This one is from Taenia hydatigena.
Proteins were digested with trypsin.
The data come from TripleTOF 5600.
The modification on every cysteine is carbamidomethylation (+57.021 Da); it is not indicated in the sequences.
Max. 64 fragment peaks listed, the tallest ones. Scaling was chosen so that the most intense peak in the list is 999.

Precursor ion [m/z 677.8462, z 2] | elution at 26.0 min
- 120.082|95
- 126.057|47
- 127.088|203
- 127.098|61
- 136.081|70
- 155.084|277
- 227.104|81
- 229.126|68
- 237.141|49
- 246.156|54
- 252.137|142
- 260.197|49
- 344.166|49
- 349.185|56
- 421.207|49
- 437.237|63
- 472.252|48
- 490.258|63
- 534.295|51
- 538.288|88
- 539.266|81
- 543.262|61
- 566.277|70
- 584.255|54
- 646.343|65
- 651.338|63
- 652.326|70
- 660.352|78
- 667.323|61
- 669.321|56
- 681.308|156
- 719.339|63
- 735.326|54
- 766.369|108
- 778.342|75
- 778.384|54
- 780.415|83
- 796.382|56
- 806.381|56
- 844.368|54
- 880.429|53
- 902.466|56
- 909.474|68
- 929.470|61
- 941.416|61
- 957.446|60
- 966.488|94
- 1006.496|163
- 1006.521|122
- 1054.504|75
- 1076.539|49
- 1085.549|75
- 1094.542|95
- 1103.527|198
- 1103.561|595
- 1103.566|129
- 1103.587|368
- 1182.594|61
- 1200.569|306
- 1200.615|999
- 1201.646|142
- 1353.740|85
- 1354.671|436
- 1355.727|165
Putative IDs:
#1 GPPPPELEDYLK 0.99
Modified residues: none
Matched intensity: 43%
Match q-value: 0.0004
Measured neutral mass: 1353.678 Da
Interpreted peaks: y2 = 260.20, y4 = 538.29, y5 = 667.32, y6 = 780.42, y7 = 909.47, y8 = 1006.52, y9 = 1103.56, y10 = 1200.62, b2 = 155.08, b3 = 252.14, b4 = 349.19, y9-H2O = 1085.55, y10-H2O = 1182.59, a2 = 127.09, int PPPE = 421.21, int PPEL = 437.24, int PPPEL = 534.30, int PELED = 584.26, int PPELED = 681.31